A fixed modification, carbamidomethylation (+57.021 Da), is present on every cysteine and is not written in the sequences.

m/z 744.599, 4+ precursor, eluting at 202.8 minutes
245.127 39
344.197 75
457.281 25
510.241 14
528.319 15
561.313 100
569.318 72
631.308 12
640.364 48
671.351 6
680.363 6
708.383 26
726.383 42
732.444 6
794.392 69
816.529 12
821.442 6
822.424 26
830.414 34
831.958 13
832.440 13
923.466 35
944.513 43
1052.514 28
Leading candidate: VHCIVANPPFGGMEEDGIETNFPAAFR
Est. probability: 90%
Could also be: none found
Chemical formula: C132H195N35O40S2
Calculated monoisotopic mass: 2974.3742 Da
Matched intensity: 40%
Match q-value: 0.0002
Ion assignments: {"b(4)": 510.241, "y(5)": 561.313, "b(6)": 680.363, "y(6)": 708.383, "b(7)": 794.392, "y(7)": 822.424, "y(8)": 923.466, "y(9)": 1052.514}

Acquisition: The material is from Pseudomonas putida KT2440. The sample: strain: PaW85 (KT2440 isogenic); material: whole cells; genotype: rluA deletion; medium: M9 glucose + casamino acids; time: mid-log phase. Digestion protease: trypsin. Run on LTQ Orbitrap XL.